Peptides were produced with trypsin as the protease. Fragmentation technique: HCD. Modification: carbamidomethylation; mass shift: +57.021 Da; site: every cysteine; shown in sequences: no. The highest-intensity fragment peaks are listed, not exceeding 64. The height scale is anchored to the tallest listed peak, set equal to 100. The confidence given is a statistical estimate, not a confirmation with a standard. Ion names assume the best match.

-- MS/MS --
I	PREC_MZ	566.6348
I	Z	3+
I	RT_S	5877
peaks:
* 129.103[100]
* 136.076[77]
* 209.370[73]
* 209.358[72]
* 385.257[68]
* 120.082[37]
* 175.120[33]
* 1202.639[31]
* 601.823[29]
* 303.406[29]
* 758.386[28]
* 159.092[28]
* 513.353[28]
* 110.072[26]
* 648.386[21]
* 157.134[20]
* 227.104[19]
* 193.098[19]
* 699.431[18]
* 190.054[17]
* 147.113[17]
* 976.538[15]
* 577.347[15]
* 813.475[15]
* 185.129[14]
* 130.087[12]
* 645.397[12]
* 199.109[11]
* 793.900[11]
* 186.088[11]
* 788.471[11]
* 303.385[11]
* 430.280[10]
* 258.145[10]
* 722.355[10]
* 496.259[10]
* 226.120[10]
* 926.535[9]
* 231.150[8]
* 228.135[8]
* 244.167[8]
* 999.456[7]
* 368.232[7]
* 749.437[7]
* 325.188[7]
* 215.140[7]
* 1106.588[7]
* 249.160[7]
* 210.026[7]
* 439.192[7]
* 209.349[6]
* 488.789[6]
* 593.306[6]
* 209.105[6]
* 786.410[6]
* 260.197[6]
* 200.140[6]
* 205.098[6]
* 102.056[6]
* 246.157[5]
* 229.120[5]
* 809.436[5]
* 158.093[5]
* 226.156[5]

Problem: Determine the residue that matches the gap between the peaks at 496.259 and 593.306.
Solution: A gap of 97.047 fits proline (P), residue mass 97.053.

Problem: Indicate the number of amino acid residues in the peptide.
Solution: The peptide has 13 residues.

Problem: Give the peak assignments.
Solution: 136.08: imm. Y, 385.26: y3, 120.08: imm. F, 175.12: y1, 1202.64: y9, 601.82: y9^2, 159.09: imm. W, 513.35: y4, 699.43: y5, 976.54: y7, 813.48: y6, 722.36: b6, 496.26: b4, 999.46: b8, 368.23: y3-NH3, 593.31: b5, 102.06: imm. E, 158.09: y1-NH3

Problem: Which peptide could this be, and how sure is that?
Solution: KFGYPEYNWKPLR (99%)